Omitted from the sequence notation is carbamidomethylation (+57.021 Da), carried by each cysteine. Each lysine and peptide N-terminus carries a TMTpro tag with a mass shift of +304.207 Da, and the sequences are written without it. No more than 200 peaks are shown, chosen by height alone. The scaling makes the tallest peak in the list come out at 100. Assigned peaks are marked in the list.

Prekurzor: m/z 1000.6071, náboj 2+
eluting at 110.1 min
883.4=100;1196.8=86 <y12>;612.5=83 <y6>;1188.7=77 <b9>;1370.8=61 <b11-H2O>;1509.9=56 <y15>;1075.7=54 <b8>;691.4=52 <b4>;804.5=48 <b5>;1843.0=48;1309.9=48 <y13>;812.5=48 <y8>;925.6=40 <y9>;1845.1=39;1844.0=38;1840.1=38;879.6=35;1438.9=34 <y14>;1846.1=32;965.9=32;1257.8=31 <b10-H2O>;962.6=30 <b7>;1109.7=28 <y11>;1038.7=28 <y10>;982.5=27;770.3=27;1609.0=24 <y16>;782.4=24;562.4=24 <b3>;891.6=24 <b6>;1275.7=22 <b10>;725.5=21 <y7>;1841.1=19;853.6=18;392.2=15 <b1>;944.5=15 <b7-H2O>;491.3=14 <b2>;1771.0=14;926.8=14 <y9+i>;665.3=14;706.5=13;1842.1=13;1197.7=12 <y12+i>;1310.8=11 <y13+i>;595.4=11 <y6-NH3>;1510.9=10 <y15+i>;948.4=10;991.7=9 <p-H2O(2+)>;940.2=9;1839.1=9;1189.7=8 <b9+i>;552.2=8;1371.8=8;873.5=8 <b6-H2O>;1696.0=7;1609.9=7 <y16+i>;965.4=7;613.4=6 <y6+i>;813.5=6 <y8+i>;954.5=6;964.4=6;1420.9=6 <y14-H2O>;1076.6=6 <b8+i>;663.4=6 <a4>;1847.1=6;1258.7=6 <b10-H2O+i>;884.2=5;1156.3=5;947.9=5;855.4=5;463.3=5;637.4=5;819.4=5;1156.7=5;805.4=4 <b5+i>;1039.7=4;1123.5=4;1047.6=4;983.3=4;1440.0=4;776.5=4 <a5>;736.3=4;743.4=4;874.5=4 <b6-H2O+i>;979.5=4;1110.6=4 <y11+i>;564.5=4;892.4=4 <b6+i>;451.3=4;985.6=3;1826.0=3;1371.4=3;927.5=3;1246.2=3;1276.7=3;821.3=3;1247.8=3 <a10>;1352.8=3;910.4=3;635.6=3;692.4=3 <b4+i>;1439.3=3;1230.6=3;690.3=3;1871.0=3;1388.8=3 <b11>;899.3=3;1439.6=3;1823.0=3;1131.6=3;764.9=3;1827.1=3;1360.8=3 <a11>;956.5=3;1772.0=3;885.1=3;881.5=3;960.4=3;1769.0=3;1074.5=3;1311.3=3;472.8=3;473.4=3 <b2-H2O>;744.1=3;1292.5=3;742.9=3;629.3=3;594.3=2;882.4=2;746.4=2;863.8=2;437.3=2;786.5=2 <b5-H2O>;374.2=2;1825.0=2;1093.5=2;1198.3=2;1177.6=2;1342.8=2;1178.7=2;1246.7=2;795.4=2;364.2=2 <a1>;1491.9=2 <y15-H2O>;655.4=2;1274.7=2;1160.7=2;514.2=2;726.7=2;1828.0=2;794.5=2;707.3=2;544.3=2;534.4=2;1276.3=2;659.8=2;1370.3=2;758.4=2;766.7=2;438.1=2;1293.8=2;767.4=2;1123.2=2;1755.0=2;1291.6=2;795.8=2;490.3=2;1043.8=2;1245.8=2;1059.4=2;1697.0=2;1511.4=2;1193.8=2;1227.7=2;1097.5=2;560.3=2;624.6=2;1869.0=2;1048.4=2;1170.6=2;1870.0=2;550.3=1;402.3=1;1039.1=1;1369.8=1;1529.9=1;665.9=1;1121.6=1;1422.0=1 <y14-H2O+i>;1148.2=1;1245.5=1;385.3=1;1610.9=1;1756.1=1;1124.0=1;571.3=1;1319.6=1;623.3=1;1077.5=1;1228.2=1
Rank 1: SVAEISALLSIPLGVAR
Match confidence: almost certain, 99%
Runners-up: nothing close
Mods: only the fixed ones; Formula: C84[13C]7H159N21[15N]2O26; Mass error: -0.3 ppm; Explained intensity: 56%; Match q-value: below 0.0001; Observed mass: 1999.200 Da

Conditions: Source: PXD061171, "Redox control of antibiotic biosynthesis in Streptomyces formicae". Species of origin: Streptomyces formicae. Conditions of this sample: material: whole-cell biomass; medium: SFM agar; time: 5 days growth. Cleavage enzyme: trypsin. Fragmentation: CID; instrument: Orbitrap Eclipse. Low-resolution MS/MS; allow 0.5 m/z on fragment masses.